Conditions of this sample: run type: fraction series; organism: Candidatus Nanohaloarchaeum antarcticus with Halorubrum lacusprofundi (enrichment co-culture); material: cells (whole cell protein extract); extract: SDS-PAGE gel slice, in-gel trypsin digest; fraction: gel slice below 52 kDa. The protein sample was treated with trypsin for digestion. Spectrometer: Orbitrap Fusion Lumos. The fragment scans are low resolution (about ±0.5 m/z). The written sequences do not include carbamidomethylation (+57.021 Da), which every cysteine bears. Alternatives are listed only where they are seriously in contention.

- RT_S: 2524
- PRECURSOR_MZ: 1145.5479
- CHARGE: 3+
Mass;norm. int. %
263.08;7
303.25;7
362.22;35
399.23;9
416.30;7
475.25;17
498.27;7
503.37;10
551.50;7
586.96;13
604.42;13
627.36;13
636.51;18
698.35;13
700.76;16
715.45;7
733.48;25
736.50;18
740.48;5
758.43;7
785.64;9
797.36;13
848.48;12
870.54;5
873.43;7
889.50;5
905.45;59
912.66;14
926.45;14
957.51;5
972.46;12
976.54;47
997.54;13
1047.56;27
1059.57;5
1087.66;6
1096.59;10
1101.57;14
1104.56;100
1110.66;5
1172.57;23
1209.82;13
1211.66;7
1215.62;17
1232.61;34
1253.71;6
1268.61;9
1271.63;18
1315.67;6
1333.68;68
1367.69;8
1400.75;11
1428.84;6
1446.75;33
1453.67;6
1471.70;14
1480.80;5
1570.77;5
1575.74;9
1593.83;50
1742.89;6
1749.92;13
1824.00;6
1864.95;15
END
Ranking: {"M(+15.99)DVLPDADVEAVEAVDGVFLTQGAAGDETSIQR": 0.99}
Modified residues: oxidation on M1 | Chemical formula: C145H232N38O56S | Calculated mass: 3433.6195 Da | Precursor mass error: +0.7 ppm | Intensity explained: 83% | Backbone bonds with an ion: 28 of 32 | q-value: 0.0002 | Measured neutral mass: 3433.622 Da
Assignments: 263.08 is b2 | 303.25 is y2 | 362.22 is b3 | 399.23 is y3-NH3 | 416.30 is y3 | 475.25 is b4 | 503.37 is y4 | 586.96 is b11^2 | 604.42 is y5 | 636.51 is b12^2 | 715.45 is y6-H2O | 733.48 is y6 | 736.50 is b14^2 | 740.48 is b7-H2O | 758.43 is b7 | 797.36 is y15^2 | 848.48 is y7 | 873.43 is b8 | 905.45 is y8 | 912.66 is b18-H2O^2 | 972.46 is b9 | 976.54 is y9 | 1047.56 is y10 | 1101.57 is b10 | 1104.56 is y11 | 1172.57 is b11 | 1215.62 is y12-NH3 | 1232.61 is y12 | 1253.71 is b12-H2O | 1271.63 is b12 | 1315.67 is y13-H2O | 1333.68 is y13 | 1400.75 is b13 | 1428.84 is y14-H2O | 1446.75 is y14 | 1453.67 is b14-H2O | 1471.70 is b14 | 1480.80 is y29^2 | 1570.77 is b15 | 1575.74 is y15-H2O | 1593.83 is y15 | 1742.89 is b17 | 1749.92 is y17 | 1824.00 is b18-H2O | 1864.95 is y18